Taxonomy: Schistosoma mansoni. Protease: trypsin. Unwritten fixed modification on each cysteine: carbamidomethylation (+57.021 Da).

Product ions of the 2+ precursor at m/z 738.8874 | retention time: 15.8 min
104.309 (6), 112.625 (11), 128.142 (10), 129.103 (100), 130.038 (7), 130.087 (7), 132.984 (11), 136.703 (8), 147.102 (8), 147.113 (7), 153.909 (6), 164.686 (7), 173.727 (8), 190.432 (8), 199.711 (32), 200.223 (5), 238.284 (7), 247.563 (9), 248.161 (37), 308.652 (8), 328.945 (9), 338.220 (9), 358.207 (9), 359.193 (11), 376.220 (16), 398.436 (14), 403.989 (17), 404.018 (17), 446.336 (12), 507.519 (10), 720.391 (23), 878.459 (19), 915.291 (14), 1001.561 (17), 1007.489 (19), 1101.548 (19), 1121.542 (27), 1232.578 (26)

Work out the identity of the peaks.
y(1)-18 (129.10), y(1)-17 (130.09), y(1) (147.11), y(2) (248.16), b(3)-18 (338.22), y(3)-18 (358.21), y(3)-17 (359.19), y(3) (376.22), y(7) (720.39), y(9) (878.46), b(11) (1101.55), y(11) (1121.54), y(12)-17 (1232.58)

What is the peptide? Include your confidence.
KVQNESATGSVQTK (prob. 0.99)

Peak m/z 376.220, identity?
m/z 376.220 is labelled y(3), which refers to the last 3 residues (QTK), charge 1+.

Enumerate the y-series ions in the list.
y1, y2, y3, y7, y9 and y11.

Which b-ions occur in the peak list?
b11.

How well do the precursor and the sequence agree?
Calculated m/z 738.8863 implies an error of +1.5 ppm.